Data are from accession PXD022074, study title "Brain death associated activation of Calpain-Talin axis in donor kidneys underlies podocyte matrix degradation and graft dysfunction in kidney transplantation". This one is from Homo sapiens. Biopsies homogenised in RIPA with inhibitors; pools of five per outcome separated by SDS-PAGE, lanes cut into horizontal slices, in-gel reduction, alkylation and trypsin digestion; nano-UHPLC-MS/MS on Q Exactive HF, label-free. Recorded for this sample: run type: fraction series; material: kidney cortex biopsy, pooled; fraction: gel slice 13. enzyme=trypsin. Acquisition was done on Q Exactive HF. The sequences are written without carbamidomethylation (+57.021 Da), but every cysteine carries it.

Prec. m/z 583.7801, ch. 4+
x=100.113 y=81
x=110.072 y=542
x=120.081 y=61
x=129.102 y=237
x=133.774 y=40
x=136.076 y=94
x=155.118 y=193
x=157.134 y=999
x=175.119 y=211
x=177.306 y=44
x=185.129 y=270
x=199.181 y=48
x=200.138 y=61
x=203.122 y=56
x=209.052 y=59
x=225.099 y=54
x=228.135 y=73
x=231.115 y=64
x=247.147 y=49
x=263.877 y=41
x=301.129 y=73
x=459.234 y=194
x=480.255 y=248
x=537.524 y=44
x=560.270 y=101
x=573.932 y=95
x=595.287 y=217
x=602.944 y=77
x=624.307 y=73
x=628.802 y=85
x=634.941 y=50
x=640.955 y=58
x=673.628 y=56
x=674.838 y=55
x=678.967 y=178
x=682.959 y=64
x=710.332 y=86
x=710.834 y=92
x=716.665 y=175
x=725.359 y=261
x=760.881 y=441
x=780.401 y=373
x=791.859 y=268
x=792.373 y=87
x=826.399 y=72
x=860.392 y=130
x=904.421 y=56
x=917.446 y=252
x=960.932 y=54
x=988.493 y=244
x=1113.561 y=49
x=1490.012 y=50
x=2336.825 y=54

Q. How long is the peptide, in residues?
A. The peptide has 20 residues.

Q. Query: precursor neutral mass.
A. Mass (neutral) 2331.091 Da, computed as (m/z − 1.00728) × 4.

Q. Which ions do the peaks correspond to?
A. 175.119 = y1 +R | 480.255 = y4 +FAS | 595.287 = y5 +D | 780.401 = y7 +GK | 917.446 = y8 +H | 459.234 = y8^2 | 988.493 = y9 +A | 560.270 = y10^2 +M | 628.802 = y11^2 +H | 710.332 = y12^2 +Y | 791.859 = y13^2 +Y | 860.392 = y14^2 +H | 573.932 = y14^3 | 602.944 = y15^3 +S | 960.932 = y16^2 +N | 640.955 = y16^3 | 678.967 = y17^3 +N | 716.665 = y18^3 +L | 185.129 = b2 +AL | 157.134 = a2 | 200.138 = internal LN-28 | 225.099 = internal SH | 228.135 = internal LN | 301.129 = internal HY | 110.072 = imm(H) | 120.081 = imm(F) | 136.076 = imm(Y) | 710.834 = y12^2 iso1

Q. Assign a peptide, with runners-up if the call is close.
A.
  ALLNNSHYYHMAHGKDFASR (prob. 99%)